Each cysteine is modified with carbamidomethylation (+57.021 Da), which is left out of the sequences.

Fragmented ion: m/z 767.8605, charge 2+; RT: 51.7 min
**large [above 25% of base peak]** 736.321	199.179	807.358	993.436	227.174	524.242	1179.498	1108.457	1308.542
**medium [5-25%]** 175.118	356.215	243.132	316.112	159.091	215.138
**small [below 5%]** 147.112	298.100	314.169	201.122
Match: LLEADWAPDYGER
Estimated confidence: almost certain
Monoisotopic mass: 1533.7100 Da
Error: -2.3 ppm
Cleavages seen: 8 of 12
Observed mass: 1533.706 Da
Order taken from the database: P8-D9, Y10-E12
Fragment assignments:
y6	736.321
a2	199.179
y7	807.358
y8	993.436
b2	227.174
y4	524.242
y10	1179.498
y9	1108.457
y11	1308.542
y1	175.118
b3	356.215
int. LE	243.132
int. EAD	316.112
Imm-W	159.091
int. LE-CO	215.138
int. EAD-H2O	298.100
int. LEA	314.169

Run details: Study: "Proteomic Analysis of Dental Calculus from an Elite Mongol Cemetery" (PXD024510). Sample conditions: organism: Homo sapiens; material: dental calculus (archaeological); extract: SP3 protein extraction, trypsin digest. Proteolysis: trypsin. Mass spectrometer used: Q Exactive.